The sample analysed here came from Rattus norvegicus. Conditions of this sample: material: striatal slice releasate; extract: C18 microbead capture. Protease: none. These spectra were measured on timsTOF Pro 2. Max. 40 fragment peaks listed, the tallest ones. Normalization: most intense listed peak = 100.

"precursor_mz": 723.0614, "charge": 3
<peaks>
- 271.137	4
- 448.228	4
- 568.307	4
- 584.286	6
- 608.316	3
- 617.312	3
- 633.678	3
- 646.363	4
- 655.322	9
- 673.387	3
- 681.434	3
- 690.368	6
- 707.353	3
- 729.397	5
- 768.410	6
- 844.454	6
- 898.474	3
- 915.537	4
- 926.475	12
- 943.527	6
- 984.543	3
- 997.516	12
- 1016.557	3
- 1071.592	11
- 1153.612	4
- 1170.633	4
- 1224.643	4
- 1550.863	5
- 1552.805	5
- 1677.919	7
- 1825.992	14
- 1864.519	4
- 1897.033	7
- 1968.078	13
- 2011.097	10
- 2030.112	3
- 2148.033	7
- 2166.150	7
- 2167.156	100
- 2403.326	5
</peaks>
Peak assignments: 271.137 (b3) | 568.307 (y11-H2O^2) | 584.286 (y4) | 617.312 (b6) | 655.322 (y5) | 768.410 (y6) | 844.454 (b8) | 915.537 (a9) | 926.475 (y8) | 943.527 (b9) | 984.543 (y19^2) | 997.516 (y9) | 1071.592 (b11) | 1153.612 (y11) | 1170.633 (b12) | 1224.643 (y12) | 1550.863 (y15) | 1825.992 (y17) | 1897.033 (y18) | 1968.078 (y19) | 2167.156 (p)
Likeliest peptide: AQAAFQKVVAGVASALAHKYH
Certainty: 0.99
Molecular formula: C99H155N29O26
Calculated mass: 2166.1698 Da
Error: -3.4 ppm
Bonds covered: 13 of 20
Precursor neutral mass: 2166.162 Da
Residues the ladder does not order: A1-Q2, F5-Q6, K7-V8, S14-A15, H18-H21